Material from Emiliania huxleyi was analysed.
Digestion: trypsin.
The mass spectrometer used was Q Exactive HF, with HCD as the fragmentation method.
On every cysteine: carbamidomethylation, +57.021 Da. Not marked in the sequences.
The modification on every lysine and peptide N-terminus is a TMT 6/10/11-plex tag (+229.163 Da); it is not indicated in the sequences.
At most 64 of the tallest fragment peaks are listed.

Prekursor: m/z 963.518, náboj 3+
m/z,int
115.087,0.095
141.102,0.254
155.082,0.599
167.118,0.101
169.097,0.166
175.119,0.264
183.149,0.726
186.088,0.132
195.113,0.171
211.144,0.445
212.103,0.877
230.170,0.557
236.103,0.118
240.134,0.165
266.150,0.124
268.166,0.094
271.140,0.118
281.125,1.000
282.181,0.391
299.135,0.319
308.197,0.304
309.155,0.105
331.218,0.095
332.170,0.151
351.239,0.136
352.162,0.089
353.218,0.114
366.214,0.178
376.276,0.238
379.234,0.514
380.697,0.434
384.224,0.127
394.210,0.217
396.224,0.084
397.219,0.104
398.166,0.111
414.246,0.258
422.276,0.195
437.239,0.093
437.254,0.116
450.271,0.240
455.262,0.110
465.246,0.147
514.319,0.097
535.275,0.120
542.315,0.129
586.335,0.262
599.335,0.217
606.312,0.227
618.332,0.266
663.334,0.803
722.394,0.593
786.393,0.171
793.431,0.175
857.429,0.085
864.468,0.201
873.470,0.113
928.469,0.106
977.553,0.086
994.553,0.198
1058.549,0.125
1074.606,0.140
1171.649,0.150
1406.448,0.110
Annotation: y1+ (175.119) | y4+ (414.246) | y7+ (786.393) | y8+ (857.429) | y9+ (928.469) | y12++ (618.332) | b1+ (331.218) | b3+ (535.275) | b4+ (606.312) | b5+ (663.334) | b7+ (873.470) | b9+ (1058.549) | y4-NH3+ (397.219) | y7-CH4SO+ (722.394) | y8-CH4SO+ (793.431) | y9-CH4SO+ (864.468) | y10-CH4SO+ (977.553) | y11-CH4SO+ (1074.606) | y12-CH4SO++ (586.335) | b4-CH4SO+ (542.315) | b5-CH4SO+ (599.335) | b9-CH4SO+ (994.553) | intact tag (230.170)
Plausible peptides:
* TM[Oxidation]GAGPLGQLPGGSIAPPLAAPM[Oxidation]QPAAR (prob. 0.99)
Modifications: oxidation on M2 and oxidation on M23 | Calculated monoisotopic mass: 2887.5251 Da | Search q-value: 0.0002 | Neutral mass: 2887.532 Da | Order taken from the database: M2-G3, P6-L7, G8-Q9, L10-A16, P17-L19, P22-Q24, P25-A27